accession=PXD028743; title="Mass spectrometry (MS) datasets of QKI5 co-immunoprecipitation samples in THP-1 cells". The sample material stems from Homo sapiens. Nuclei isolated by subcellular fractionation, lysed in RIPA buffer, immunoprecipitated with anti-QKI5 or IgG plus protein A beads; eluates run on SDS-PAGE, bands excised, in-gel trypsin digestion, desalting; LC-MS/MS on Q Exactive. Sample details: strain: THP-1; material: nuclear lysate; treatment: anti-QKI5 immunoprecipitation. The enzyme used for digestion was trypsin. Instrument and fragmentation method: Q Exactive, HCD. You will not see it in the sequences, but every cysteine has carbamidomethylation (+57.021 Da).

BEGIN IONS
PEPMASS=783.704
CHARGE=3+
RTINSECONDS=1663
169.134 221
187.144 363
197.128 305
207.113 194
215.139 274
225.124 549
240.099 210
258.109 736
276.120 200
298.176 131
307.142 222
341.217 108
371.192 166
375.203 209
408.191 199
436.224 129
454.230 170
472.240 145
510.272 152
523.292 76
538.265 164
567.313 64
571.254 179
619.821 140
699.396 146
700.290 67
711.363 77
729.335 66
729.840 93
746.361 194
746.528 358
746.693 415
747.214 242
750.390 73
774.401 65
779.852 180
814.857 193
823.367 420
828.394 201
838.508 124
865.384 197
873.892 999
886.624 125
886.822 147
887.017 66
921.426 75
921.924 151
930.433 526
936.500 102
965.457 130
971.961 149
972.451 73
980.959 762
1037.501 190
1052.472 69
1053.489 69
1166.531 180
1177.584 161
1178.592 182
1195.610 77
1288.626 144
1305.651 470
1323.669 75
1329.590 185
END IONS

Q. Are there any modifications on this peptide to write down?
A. No modifications to list.

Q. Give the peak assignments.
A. y(2) 307.142; y(3) 408.191; y(4) 571.254; y(5) 700.290; y(6) 828.394; y(7) 965.457; y(8) 1052.472; y(9) 1166.531; y(10) 1329.590; y(11)++ 729.335; y(12)++ 779.852; y(13)++ 823.367; y(14)++ 873.892; y(15)++ 930.433; y(16)++ 980.959; y(17)++ 1037.501; b(3) 276.120; y(13)-NH3++ 814.857; y(14)-NH3++ 865.384; y(15)-H2O++ 921.426; y(15)-NH3++ 921.924; y(16)-H2O++ 971.961; y(16)-NH3++ 972.451; b(3)-H2O 258.109; b(4)-H2O 371.192; b(5)-H2O 472.240; int. TL-CO 187.144; int. TL-H2O 197.128; int. TL 215.139; y(11)++ iso1 729.840

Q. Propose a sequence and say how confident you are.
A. SSTLTLTSTQYNSHKEYTCK
Match probability: 99%

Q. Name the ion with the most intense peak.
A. At m/z 873.892: y(14)++, corresponding to the last 14 residues (TSTQYNSHKEYTCK), charge 2+.

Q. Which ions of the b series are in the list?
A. b3.